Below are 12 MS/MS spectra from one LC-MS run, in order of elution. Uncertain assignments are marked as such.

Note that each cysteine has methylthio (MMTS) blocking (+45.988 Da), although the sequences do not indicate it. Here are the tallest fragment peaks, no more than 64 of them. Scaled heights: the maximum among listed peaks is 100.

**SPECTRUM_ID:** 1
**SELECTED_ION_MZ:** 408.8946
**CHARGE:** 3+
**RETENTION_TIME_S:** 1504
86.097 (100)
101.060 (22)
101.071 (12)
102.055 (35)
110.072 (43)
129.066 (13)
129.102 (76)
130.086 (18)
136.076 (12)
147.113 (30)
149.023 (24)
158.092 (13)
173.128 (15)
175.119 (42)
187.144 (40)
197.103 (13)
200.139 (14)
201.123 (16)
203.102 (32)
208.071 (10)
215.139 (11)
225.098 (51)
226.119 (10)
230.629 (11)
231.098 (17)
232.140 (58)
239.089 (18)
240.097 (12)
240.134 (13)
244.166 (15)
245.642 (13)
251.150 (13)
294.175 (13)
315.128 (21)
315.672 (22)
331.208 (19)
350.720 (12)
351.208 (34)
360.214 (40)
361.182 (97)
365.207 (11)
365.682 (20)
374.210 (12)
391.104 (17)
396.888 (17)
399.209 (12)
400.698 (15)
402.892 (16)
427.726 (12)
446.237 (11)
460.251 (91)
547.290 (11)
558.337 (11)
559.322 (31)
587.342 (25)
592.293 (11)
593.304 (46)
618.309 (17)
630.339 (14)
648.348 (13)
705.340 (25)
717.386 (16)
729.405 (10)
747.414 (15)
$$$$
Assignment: EKLHGTVVEGR (prob. 0.99)
Mods: none
Formula: C52H89N17O17
Calculated mass: 1223.6622 Da
Precursor error: -0.2 ppm
Annotated peaks: [(175.119, "y1"), (232.140, "y2"), (361.182, "y3"), (460.251, "y4"), (230.629, "y4^2"), (559.322, "y5"), (717.386, "y7"), (427.726, "y8^2"), (158.092, "y1-NH3"), (240.134, "b2-H2O"), (245.642, "b4-H2O^2"), (648.348, "b6-H2O"), (747.414, "b7-H2O"), (374.210, "b7-H2O^2"), (102.055, "a1"), (402.892, "precursor-H2O^3"), (173.128, "internal-TV-CO"), (201.123, "internal-TV"), (251.150, "internal-LH"), (86.097, "imm(L/I)"), (110.072, "imm(H)")]

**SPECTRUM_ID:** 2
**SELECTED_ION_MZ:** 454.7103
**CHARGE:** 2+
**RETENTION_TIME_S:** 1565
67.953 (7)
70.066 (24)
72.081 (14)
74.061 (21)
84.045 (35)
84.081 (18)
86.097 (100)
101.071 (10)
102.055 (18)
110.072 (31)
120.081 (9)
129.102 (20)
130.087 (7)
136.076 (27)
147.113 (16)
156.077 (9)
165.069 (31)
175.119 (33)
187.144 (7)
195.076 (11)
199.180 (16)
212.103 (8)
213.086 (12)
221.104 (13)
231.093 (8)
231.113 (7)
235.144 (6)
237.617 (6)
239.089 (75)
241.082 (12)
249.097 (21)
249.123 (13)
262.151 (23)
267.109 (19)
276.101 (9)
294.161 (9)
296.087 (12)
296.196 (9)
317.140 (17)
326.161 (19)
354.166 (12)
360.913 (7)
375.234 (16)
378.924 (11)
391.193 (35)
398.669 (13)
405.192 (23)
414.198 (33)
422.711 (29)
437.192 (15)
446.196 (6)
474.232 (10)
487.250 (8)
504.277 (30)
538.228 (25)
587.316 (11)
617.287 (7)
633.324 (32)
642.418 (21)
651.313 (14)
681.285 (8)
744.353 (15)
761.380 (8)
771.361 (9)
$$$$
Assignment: M(+15.99)QEESLR (prob. 0.99)
Mods: oxidation on M1
Formula: C35H61N11O15S
Calculated mass: 907.4069 Da
Precursor error: -1.0 ppm
Source protein: SLAIN motif-containing protein 2 (SLAIN2, Q9P270)
Annotated peaks: [(175.119, "y1"), (375.234, "y3"), (504.277, "y4"), (633.324, "y5"), (761.380, "y6"), (276.101, "b2"), (487.250, "y4-NH3"), (744.353, "y6-NH3"), (212.103, "b2-CH4SO"), (422.711, "precursor-CH4SO^2"), (446.196, "precursor-NH3^2"), (84.045, "imm(E-H2O)"), (86.097, "imm(L/I)"), (101.071, "imm(Q)"), (102.055, "imm(E)")]

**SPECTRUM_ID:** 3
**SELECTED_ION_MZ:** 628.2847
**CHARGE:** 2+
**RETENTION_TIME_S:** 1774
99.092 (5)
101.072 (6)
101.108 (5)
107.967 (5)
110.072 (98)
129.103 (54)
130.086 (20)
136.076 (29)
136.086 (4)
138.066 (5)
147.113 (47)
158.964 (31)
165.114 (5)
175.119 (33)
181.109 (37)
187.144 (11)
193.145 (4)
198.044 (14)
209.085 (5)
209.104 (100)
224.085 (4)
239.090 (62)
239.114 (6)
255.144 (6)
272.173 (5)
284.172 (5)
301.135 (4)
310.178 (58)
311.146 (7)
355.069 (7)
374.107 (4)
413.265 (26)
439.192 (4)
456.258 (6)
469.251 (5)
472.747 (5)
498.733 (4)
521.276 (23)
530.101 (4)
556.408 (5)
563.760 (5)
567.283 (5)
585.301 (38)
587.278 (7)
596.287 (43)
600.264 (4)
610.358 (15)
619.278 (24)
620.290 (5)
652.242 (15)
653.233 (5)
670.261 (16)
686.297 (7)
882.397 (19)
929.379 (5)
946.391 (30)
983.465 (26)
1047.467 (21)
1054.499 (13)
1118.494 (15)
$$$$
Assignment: unidentified

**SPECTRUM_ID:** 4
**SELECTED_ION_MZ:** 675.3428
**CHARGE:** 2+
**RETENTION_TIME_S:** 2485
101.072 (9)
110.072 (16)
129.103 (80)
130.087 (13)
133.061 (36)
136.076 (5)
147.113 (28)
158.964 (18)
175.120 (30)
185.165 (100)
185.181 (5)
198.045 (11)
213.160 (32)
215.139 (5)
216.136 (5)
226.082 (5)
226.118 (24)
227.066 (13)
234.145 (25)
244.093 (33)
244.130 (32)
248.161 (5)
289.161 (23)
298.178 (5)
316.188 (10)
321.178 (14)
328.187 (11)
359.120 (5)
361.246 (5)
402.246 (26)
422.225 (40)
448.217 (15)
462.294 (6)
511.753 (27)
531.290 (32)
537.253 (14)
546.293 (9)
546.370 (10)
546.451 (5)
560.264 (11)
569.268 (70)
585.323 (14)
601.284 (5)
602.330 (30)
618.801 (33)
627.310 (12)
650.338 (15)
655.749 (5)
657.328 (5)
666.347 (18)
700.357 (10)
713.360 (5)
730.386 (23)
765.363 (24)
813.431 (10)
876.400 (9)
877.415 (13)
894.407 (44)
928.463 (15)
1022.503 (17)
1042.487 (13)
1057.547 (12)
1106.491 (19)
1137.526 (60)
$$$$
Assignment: LVDKEDIDTSSK (prob. 0.99)
Mods: none
Formula: C56H96N14O24
Calculated mass: 1348.6722 Da
Precursor error: -0.8 ppm
Source protein: RNA-binding protein 6 (RBM6, P78332)
Annotated peaks: [(147.113, "y1"), (234.145, "y2"), (321.178, "y3"), (422.225, "y4"), (537.253, "y5"), (650.338, "y6"), (765.363, "y7"), (894.407, "y8"), (1022.503, "y9"), (511.753, "y9^2"), (1137.526, "y10"), (569.268, "y10^2"), (618.801, "y11^2"), (213.160, "b2"), (328.187, "b3"), (585.323, "b5"), (700.357, "b6"), (813.431, "b7"), (928.463, "b8"), (129.103, "y1-H2O"), (130.087, "y1-NH3"), (216.136, "y2-H2O"), (876.400, "y8-H2O"), (560.264, "y10-H2O^2"), (185.165, "a2"), (244.130, "internal-DK")]
Probably mixed in: DQDNM(+15.99)QAELNR, 2+, precursor 675.29. Ions: y1 175.120, b2 244.093, y2 289.161, b3 359.120, y3 402.246, y4 531.290, y5 602.330, y6 730.386, y7 877.415, y9 1106.491

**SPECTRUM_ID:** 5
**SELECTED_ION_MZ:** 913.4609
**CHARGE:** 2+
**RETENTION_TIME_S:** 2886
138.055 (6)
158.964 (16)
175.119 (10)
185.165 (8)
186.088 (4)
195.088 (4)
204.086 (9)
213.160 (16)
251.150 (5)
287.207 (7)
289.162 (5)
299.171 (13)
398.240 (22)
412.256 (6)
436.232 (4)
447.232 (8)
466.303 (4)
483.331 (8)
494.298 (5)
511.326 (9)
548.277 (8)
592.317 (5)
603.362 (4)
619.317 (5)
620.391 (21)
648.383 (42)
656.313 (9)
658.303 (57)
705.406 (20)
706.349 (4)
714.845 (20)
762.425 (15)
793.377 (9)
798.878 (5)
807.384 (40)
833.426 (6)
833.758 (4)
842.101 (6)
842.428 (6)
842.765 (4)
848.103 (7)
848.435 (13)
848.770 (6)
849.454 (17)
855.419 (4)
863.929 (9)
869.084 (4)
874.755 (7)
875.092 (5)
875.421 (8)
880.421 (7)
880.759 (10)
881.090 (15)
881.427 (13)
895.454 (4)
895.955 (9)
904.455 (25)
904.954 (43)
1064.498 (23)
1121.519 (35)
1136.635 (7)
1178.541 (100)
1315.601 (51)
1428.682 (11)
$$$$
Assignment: none found

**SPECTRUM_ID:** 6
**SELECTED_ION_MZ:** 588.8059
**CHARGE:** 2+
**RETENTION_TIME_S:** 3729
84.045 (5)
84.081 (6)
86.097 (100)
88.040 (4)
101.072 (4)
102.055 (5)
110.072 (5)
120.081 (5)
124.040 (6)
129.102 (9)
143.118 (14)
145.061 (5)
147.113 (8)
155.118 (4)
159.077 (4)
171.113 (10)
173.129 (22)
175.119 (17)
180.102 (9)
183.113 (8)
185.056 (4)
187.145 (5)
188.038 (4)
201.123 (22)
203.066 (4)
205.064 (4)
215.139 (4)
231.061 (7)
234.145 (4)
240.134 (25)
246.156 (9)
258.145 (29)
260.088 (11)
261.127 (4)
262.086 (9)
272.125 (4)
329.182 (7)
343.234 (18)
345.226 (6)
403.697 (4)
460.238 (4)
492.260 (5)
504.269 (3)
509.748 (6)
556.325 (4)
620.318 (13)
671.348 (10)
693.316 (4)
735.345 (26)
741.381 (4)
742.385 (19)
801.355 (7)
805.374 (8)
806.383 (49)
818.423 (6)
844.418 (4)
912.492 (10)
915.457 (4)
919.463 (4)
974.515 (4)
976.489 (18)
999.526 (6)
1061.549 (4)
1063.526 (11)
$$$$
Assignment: LSGLADQM(+15.99)VAR (prob. 0.99)
Mods: oxidation on M8
Formula: C48H85N15O17S
Calculated mass: 1175.5969 Da
Precursor error: +0.3 ppm
Source protein: CD2 antigen cytoplasmic tail-binding protein 2 (CD2BP2, O95400)
Annotated peaks: [(175.119, "y1"), (246.156, "y2"), (345.226, "y3"), (492.260, "y4"), (620.318, "y5"), (735.345, "y6"), (806.383, "y7"), (403.697, "y7^2"), (919.463, "y8"), (460.238, "y8^2"), (976.489, "y9"), (1063.526, "y10"), (201.123, "b2"), (258.145, "b3"), (671.348, "y6-CH4SO"), (742.385, "y7-CH4SO"), (912.492, "y9-CH4SO"), (999.526, "y10-CH4SO"), (183.113, "b2-H2O"), (240.134, "b3-H2O"), (173.129, "a2"), (143.118, "internal-GL-CO"), (145.061, "internal-SG"), (171.113, "internal-GL"), (329.182, "internal-SGLA"), (84.045, "imm(Q-NH3)"), (86.097, "imm(L/I)"), (88.040, "imm(D)"), (101.072, "imm(Q)")]

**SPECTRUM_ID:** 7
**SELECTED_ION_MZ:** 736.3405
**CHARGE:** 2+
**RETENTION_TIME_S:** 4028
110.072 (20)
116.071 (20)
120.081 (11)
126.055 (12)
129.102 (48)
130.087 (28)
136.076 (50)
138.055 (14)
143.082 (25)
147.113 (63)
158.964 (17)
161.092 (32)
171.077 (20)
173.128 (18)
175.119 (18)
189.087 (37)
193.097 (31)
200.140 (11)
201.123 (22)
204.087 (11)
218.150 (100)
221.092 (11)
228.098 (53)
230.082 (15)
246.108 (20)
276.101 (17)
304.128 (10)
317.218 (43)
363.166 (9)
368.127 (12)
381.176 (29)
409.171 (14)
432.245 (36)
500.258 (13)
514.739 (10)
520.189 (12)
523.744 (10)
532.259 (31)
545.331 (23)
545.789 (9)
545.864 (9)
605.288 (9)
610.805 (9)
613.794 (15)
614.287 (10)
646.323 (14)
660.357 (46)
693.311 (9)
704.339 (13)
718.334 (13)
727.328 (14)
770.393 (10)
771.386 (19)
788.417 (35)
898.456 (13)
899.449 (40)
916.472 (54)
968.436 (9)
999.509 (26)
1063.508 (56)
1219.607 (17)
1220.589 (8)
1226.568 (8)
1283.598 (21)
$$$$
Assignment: STGYM(+15.99)QQDLDVAK (prob. 0.99)
Mods: oxidation on M5
Formula: C61H98N16O24S
Calculated mass: 1470.6661 Da
Precursor error: +0.3 ppm
Source protein: Tetratricopeptide repeat protein 28 (TTC28, Q96AY4)
Annotated peaks: [(147.113, "y1"), (218.150, "y2"), (317.218, "y3"), (432.245, "y4"), (545.331, "y5"), (660.357, "y6"), (788.417, "y7"), (916.472, "y8"), (1063.508, "y9"), (532.259, "y9^2"), (1226.568, "y10"), (613.794, "y10^2"), (1283.598, "y11"), (189.087, "b2"), (246.108, "b3"), (409.171, "b4"), (129.102, "y1-H2O"), (130.087, "y1-NH3"), (200.140, "y2-H2O"), (201.123, "y2-NH3"), (771.386, "y7-NH3"), (898.456, "y8-H2O"), (899.449, "y8-NH3"), (999.509, "y9-CH4SO"), (500.258, "y9-CH4SO^2"), (523.744, "y9-NH3^2"), (171.077, "b2-H2O"), (228.098, "b3-H2O"), (161.092, "a2"), (381.176, "a4"), (704.339, "precursor-CH4SO^2"), (727.328, "precursor-H2O^2"), (193.097, "internal-GY-CO"), (221.092, "internal-GY"), (276.101, "internal-M(+15.99)Q"), (368.127, "internal-GYM(+15.99)"), (136.076, "imm(Y)")]

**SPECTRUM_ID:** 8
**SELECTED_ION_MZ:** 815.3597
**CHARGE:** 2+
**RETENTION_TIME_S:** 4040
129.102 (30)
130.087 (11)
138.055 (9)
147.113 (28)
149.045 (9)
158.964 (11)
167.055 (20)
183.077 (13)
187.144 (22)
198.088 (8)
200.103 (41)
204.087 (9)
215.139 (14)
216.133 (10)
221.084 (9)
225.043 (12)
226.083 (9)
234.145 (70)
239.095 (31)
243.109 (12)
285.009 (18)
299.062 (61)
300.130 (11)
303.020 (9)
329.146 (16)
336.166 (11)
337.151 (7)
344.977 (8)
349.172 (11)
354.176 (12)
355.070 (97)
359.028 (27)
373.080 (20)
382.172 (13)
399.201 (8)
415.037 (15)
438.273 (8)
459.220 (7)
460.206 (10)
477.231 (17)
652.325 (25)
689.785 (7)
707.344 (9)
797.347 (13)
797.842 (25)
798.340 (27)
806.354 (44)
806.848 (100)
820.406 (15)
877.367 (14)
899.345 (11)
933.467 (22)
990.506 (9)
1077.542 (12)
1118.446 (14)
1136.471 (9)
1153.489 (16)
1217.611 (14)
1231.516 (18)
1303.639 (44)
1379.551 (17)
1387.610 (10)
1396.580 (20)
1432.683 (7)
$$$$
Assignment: no reliable match

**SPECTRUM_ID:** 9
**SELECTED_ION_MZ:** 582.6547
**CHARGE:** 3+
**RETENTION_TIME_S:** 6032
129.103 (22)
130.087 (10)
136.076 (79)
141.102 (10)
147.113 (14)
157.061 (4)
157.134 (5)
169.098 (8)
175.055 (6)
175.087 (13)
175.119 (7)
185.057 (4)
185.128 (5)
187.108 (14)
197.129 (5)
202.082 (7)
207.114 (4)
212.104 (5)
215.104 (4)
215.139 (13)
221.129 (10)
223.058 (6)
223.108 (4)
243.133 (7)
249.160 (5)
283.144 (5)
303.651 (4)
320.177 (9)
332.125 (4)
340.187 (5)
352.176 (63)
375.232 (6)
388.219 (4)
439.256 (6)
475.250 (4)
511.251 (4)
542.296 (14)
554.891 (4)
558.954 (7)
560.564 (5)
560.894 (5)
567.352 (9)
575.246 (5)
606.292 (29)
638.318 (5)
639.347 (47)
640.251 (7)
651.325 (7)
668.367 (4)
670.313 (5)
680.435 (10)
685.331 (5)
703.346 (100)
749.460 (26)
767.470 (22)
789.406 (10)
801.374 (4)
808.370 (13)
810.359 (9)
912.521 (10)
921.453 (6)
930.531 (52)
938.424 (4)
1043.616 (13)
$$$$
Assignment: KPELVISYLPPGM(+15.99)ASK (prob. 0.90)
Mods: oxidation on M13
Formula: C80H132N18O23S
Calculated mass: 1744.9433 Da
Precursor error: -0.6 ppm
Source protein: General transcription factor II-I (GTF2I, P78347)
Annotated peaks: [(147.113, "y1"), (606.292, "y6"), (303.651, "y6^2"), (703.346, "y7"), (352.176, "y7^2"), (567.352, "b5"), (680.435, "b6"), (767.470, "b7"), (930.531, "b8"), (1043.616, "b9"), (129.103, "y1-H2O"), (130.087, "y1-NH3"), (388.219, "y4-CH4SO"), (542.296, "y6-CH4SO"), (639.347, "y7-CH4SO"), (685.331, "y7-H2O"), (320.177, "y7-CH4SO^2"), (169.098, "b3-H2O^2"), (749.460, "b7-H2O"), (375.232, "b7-H2O^2"), (912.521, "b8-H2O"), (215.139, "internal-EL-CO"), (243.133, "internal-EL"), (340.187, "internal-PEL"), (439.256, "internal-PELV"), (136.076, "imm(Y)")]

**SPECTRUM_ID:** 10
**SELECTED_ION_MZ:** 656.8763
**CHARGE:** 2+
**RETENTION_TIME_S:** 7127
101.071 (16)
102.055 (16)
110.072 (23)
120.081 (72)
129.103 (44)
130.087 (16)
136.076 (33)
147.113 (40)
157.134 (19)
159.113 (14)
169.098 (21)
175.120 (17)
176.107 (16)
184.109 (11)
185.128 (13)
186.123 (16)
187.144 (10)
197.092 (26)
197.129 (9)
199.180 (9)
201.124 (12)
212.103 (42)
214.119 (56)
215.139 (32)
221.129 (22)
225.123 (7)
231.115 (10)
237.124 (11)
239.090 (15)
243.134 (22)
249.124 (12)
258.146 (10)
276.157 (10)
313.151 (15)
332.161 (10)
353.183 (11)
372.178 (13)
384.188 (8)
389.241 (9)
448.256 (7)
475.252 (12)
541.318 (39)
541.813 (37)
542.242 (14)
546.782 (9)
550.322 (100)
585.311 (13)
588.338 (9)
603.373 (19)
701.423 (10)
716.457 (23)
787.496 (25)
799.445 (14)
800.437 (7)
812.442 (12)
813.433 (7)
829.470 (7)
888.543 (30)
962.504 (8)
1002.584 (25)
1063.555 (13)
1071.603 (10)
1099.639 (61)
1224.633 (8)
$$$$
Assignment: VNPNTALTLLEK (prob. 0.99)
Mods: none
Formula: C58H101N15O19
Calculated mass: 1311.7398 Da
Precursor error: -1.3 ppm
Source protein: Exocyst complex component 6 (EXOC6, Q8TAG9)
Annotated peaks: [(147.113, "y1"), (276.157, "y2"), (389.241, "y3"), (603.373, "y5"), (716.457, "y6"), (787.496, "y7"), (888.543, "y8"), (1002.584, "y9"), (1099.639, "y10"), (550.322, "y10^2"), (214.119, "b2"), (129.103, "y1-H2O"), (130.087, "y1-NH3"), (258.146, "y2-H2O"), (541.318, "y10-H2O^2"), (541.813, "y10-NH3^2"), (197.092, "b2-NH3"), (186.123, "a2"), (157.134, "internal-AL-CO"), (184.109, "internal-NP-CO"), (185.128, "internal-AL"), (187.144, "internal-LT-CO"), (197.129, "internal-LT-H2O"), (212.103, "internal-NP"), (215.139, "internal-LT"), (225.123, "internal-LE-H2O"), (243.134, "internal-LE"), (313.151, "internal-PNT"), (384.188, "internal-PNTA"), (102.055, "imm(E)")]

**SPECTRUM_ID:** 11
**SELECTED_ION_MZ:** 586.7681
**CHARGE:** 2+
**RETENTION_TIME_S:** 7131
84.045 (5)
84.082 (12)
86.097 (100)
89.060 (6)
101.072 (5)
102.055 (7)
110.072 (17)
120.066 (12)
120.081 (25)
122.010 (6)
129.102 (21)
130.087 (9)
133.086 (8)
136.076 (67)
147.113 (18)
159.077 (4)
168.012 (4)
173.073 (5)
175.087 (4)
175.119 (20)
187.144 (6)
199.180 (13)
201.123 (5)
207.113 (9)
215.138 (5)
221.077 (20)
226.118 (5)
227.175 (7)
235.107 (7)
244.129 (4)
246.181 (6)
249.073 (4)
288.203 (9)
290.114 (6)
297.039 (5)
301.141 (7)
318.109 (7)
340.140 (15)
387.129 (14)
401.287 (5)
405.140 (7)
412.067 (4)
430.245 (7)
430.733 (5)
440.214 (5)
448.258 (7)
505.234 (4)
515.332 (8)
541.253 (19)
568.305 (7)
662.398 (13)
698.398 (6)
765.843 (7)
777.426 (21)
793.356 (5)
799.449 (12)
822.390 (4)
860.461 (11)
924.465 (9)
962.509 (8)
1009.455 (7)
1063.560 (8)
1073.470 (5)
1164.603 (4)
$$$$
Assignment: VCM(+15.99)DFNIIR (prob. 0.99)
Mods: oxidation on M3
Formula: C49H81N13O14S3
Calculated mass: 1171.5188 Da
Precursor error: +2.4 ppm
Source protein: Isoleucine--tRNA ligase, cytoplasmic (IARS1, P41252)
Annotated peaks: [(175.119, "y1"), (288.203, "y2"), (401.287, "y3"), (515.332, "y4"), (662.398, "y5"), (777.426, "y6"), (924.465, "y7"), (249.073, "b2"), (860.461, "y7-CH4SO"), (1009.455, "y8-CH4SO"), (221.077, "a2"), (412.067, "internal-CM(+15.99)D"), (86.097, "imm(L/I)"), (120.081, "imm(F)")]

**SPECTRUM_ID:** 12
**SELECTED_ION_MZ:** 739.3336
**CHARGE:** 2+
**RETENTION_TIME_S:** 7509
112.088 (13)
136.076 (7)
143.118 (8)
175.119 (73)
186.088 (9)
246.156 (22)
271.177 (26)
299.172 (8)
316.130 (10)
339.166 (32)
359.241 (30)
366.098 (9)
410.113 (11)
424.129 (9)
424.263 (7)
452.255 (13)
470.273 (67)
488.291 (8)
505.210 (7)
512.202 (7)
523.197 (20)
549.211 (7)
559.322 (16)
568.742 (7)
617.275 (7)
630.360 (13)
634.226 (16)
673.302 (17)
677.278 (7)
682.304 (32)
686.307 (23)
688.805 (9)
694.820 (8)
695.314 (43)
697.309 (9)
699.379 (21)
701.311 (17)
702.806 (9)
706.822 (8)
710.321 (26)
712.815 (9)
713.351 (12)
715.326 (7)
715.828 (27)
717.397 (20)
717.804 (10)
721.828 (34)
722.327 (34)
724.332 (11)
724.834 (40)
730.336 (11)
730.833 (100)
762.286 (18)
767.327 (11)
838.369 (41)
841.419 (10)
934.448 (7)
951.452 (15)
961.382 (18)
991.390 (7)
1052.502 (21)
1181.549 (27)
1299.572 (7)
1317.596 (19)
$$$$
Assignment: not identified

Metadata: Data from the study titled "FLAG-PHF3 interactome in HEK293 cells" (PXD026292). Taxon: Homo sapiens. The study identifies PHF3 as a reader of the phosphorylated RNA polymerase II C-terminal domain and a regulator of transcription and mRNA stability. This dataset maps the PHF3 interactome: FLAG-tagged PHF3 was transiently expressed in HEK293T cells and immunoprecipitated with anti-FLAG beads, with empty-vector immunoprecipitations as controls, across several independent experiments. The sample: strain: HEK293T; material: cells (anti-FLAG immunoprecipitate); treatment: empty vector control; time: 48 h after transfection; extract: glycine eluate, trypsin digest. The protease used was trypsin. How were the spectra acquired? On Q Exactive, using HCD.